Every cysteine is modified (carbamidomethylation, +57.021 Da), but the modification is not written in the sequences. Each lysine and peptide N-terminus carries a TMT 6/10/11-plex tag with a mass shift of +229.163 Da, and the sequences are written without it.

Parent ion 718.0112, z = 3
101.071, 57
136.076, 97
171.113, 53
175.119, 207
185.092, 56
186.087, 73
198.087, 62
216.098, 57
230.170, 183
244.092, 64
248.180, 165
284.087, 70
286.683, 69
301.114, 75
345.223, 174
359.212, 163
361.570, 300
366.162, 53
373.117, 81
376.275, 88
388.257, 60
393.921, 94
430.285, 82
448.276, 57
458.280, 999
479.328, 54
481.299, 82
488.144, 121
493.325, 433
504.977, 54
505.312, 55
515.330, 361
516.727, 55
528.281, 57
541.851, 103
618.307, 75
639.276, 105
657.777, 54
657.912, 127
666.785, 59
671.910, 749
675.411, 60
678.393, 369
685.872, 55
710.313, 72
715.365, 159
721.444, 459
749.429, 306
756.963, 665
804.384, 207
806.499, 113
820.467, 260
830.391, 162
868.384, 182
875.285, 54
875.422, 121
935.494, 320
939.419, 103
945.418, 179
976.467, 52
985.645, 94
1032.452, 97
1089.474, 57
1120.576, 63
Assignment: EVPCDDSGQDAAYGLGLR, 99%
Calculated monoisotopic mass: 2151.0105 Da; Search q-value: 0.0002; Protein match: DUF1566 domain-containing protein (E8L03_07880, A0ABX6NE36); Location: 23-40; Organism: Oceanidesulfovibrio marinus
Marked peaks: Imm-Q (101.071); Imm-Y (136.076); y1 (175.119); cleaved tag (230.170); internal GQD (301.114); y3 (345.223); b1 (359.212); internal PCD (373.117); a2 (430.285); b2 (458.280); internal PCDD (488.144); y5 (515.330); y6 (678.393); b4 (715.365); y7 (749.429); y8 (820.467); b5 (830.391); y9 (935.494); b6 (945.418); b7 (1032.452); b8 (1089.474); y11 (1120.576)
Another precursor seems to contribute: STKPLPPYVAVNTTAGTASEM(ox)TR [z=4] - y5 (639.276); y6 (710.313); y8 (868.384); y9 (939.419); b5 (985.645)

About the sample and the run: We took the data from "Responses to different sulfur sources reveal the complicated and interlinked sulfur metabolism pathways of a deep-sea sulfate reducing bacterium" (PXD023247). The sample originates from Oceanidesulfovibrio marinus. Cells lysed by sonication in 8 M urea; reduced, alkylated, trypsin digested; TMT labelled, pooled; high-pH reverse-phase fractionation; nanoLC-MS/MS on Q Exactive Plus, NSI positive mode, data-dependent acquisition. Recorded for this sample: run type: fraction series; strain: CS1; material: cells. The digesting enzyme was trypsin. Instrument = Q Exactive Plus; fragmentation = HCD.